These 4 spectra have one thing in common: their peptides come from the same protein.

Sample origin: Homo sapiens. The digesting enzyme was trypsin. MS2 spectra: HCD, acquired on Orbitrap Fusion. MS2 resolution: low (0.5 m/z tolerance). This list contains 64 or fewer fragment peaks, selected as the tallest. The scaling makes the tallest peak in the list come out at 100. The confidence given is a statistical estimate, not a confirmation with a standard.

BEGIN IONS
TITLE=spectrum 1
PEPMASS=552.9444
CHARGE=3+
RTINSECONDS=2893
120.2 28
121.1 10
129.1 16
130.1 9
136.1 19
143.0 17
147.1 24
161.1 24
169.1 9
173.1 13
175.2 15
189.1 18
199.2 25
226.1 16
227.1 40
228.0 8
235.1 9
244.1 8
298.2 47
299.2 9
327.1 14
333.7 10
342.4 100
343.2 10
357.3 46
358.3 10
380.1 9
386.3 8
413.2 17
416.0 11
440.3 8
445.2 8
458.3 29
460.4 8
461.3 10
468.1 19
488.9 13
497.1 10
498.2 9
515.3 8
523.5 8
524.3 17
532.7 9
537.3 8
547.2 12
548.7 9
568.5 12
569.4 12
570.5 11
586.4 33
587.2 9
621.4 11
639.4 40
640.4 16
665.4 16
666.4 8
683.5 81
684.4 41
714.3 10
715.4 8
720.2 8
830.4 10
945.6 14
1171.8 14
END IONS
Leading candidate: STPEAPEDFPQTPLK (probable, 95%)
Fragment ions:
m/z 342.4: y6^2+
m/z 683.5: y6
m/z 357.3: y3
m/z 684.4: y6 isotope
m/z 586.4: y5
m/z 458.3: y4
m/z 120.2: immonium F
m/z 147.1: y1
m/z 161.1: a2
m/z 189.1: b2
m/z 665.4: y6-H2O
m/z 1171.8: y10
m/z 945.6: y8
m/z 547.2: precursor-H2O^3+
m/z 416.0: y7^2+
m/z 358.3: y3 isotope
m/z 830.4: y7
m/z 587.2: y5 isotope
m/z 440.3: y4-H2O

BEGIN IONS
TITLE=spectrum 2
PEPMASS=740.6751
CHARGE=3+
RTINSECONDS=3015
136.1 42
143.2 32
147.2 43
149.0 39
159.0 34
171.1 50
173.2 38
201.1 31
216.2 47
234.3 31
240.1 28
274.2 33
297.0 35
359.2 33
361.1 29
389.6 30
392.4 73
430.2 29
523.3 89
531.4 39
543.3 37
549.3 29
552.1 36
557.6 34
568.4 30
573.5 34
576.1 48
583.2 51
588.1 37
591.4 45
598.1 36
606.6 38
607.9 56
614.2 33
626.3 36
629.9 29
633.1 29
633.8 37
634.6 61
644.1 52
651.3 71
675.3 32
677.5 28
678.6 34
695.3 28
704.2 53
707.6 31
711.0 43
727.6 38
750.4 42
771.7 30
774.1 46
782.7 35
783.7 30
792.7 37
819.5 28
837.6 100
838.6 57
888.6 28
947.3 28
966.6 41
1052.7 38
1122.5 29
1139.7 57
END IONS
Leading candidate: TSGDTSLQGSFSSQSVQMSASK (confident, 99%)
Fragment ions:
m/z 837.6: y8
m/z 523.3: y5
m/z 392.4: y4
m/z 651.3: y6
m/z 838.6: y8 isotope
m/z 1139.7: y11
m/z 644.1: y12^2+
m/z 147.2: y1
m/z 750.4: y7
m/z 1052.7: y10
m/z 234.3: y2
m/z 361.1: b4
m/z 1122.5: y11-NH3
m/z 549.3: b6
m/z 819.5: y8-H2O or a9

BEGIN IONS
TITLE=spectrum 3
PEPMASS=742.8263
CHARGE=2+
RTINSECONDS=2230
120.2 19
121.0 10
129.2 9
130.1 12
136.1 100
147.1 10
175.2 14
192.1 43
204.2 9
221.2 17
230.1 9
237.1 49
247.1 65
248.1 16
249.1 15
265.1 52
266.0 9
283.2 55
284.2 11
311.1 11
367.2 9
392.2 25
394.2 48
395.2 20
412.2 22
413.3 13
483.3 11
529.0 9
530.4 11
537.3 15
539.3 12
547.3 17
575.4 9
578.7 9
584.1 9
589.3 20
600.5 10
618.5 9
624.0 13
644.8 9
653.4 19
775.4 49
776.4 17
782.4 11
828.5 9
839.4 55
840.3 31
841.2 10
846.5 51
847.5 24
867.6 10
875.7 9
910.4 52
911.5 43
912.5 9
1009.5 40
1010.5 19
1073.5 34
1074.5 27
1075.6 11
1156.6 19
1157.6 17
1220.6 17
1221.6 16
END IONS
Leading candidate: YTFYAGENM[Oxidation]TSGK (confident, 99%)
Fragment ions:
m/z 247.1: b2-H2O
m/z 839.4: y8
m/z 265.1: b2
m/z 910.4: y9
m/z 237.1: a2
m/z 394.2: b3-H2O
m/z 1073.5: y10
m/z 840.3: y8 isotope
m/z 1074.5: y10 isotope
m/z 392.2: y4
m/z 412.2: b3
m/z 120.2: immonium F
m/z 653.4: y6
m/z 1220.6: y11
m/z 547.3: a4
m/z 1221.6: y11 isotope
m/z 537.3: y10^2+
m/z 130.1: y1-NH3
m/z 539.3: y5
m/z 782.4: y7
m/z 147.1: y1
m/z 204.2: y2
m/z 129.2: y1-H2O

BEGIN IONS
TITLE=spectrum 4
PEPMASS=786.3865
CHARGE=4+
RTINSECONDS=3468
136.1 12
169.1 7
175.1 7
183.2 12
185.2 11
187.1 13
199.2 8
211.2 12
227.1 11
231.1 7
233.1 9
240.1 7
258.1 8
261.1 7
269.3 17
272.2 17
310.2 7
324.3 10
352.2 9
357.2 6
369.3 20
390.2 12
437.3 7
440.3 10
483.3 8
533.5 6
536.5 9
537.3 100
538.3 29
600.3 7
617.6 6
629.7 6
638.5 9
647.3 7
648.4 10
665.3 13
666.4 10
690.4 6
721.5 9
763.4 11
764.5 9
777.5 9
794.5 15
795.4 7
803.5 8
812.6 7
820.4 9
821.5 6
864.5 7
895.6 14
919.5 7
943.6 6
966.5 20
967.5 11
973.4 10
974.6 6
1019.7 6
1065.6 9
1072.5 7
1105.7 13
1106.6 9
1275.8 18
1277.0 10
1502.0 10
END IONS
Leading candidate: VSAVNEYGVGEPYEM[Oxidation]PEPIVATEQPAPPR (confident, 99%)
Fragment ions:
m/z 537.3: y5
m/z 538.3: y5 isotope
m/z 966.5: y9
m/z 369.3: y3
m/z 1275.8: y12
m/z 269.3: y5^2+
m/z 272.2: y2
m/z 794.5: y7
m/z 895.6: y8
m/z 665.3: y6
m/z 187.1: b2
m/z 1105.7: b11
m/z 136.1: immonium Y
m/z 967.5: y9 isotope
m/z 763.4: b7
m/z 185.2: y3^2+
m/z 440.3: y4
m/z 1502.0: y14
m/z 648.4: y6-NH3
m/z 1277.0: y12 isotope
m/z 1065.6: y10
m/z 638.5: y12^2+
m/z 1106.6: b11 isotope
m/z 777.5: y7-NH3
m/z 352.2: y3-NH3
m/z 820.4: b8
m/z 258.1: b3
m/z 803.5: b8-NH3
m/z 919.5: b9
m/z 600.3: b6
m/z 240.1: b3-H2O
m/z 175.1: y1
m/z 795.4: y7 isotope
m/z 647.3: y6-H2O
m/z 169.1: b2-H2O
m/z 812.6: b15-H2O^2+
m/z 533.5: y10^2+
m/z 357.2: b4
m/z 1019.7: y18^2+

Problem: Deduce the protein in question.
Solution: Titin (TTN, Q8WZ42).